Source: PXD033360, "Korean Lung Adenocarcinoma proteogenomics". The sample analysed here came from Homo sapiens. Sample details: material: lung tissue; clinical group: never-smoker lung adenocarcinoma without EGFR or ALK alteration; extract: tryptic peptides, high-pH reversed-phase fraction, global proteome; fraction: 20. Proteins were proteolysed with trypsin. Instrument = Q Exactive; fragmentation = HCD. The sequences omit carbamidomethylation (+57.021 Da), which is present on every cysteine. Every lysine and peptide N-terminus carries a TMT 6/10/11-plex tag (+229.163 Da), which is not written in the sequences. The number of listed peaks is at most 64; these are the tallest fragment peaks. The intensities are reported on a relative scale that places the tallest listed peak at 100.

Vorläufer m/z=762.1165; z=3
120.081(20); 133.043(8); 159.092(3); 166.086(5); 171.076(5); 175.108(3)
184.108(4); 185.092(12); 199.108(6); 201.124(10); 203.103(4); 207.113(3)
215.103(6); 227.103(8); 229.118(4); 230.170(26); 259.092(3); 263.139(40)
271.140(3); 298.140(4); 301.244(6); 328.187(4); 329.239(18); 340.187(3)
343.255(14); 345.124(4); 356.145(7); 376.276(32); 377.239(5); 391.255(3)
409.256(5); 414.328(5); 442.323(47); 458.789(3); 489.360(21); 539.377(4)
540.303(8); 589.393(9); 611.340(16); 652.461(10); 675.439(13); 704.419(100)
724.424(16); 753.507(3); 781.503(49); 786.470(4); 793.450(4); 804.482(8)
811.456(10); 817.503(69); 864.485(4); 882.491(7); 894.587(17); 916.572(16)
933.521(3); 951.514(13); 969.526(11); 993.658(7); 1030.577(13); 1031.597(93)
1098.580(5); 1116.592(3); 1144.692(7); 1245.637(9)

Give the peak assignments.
{"120.081": "immonium F", "159.092": "immonium W", "230.170": "whole tag", "340.187": "internal-PLE", "343.255": "b1", "356.145": "internal-PEE", "376.276": "y1", "414.328": "a2", "442.323": "b2", "489.360": "y2", "539.377": "b3", "652.461": "b4", "675.439": "y3", "753.507": "a5", "781.503": "b5", "786.470": "y4-18", "804.482": "y4", "864.485": "y12-18^2", "894.587": "b6", "933.521": "y5", "993.658": "b7", "1030.577": "y6"}

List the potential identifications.
LVPLEIVFNPEEWIK, confident

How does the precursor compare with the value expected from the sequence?
m/z (calc) = 762.1168; error = -0.3 ppm.

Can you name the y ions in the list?
y1, y2, y3, y4, y5 and y6.

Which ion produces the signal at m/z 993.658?
m/z: 993.658 | Ion: b7 | Description: the first 7 residues (LVPLEIV), charge 1+

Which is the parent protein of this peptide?
Protein O-mannosyl-transferase TMEM260 (TMEM260, Q9NX78), residues 547 to 561.